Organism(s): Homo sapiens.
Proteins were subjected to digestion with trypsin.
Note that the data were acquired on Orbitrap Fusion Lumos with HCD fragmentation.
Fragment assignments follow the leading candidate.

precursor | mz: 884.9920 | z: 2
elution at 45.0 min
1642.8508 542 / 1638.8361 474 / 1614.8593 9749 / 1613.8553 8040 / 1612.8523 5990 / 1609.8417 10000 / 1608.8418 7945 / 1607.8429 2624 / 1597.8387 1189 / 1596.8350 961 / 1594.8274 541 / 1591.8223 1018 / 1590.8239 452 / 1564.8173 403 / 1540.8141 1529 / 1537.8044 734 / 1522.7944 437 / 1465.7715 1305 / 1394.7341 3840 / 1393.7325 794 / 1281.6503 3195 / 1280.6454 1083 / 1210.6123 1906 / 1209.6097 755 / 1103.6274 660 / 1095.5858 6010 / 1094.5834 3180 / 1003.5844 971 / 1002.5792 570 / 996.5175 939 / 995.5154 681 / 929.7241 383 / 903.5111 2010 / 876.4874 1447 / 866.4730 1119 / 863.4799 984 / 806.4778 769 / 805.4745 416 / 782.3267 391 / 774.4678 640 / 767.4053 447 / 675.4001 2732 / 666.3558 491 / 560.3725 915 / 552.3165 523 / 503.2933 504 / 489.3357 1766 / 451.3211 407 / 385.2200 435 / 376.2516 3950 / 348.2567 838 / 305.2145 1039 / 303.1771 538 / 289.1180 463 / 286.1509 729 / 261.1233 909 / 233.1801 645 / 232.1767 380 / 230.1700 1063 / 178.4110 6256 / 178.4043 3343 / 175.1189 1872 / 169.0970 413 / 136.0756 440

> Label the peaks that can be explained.
376.2516,b1
1094.5834,y9
675.4001,b4
903.5111,b6
175.1189,y1
489.3357,b2
866.4730,y7
1280.6454,y11
305.2145,cleaved tag
560.3725,b3
348.2567,a1
1393.7325,y12
1209.6097,y10
286.1509,y2-17
995.5154,y8
1103.6274,b8
774.4678,b5
1002.5792,b7
303.1771,y2
503.2933,y4
666.3558,y5
767.4053,y6
136.0756,imm Y
385.2200,y3-17

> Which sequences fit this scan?
[TMTpro]-ALADVEVTYTVQR
ID confidence: 0.99

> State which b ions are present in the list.
b1, b2, b3, b4, b5, b6, b7 and b8.

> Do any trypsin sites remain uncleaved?
Missed sites: 0.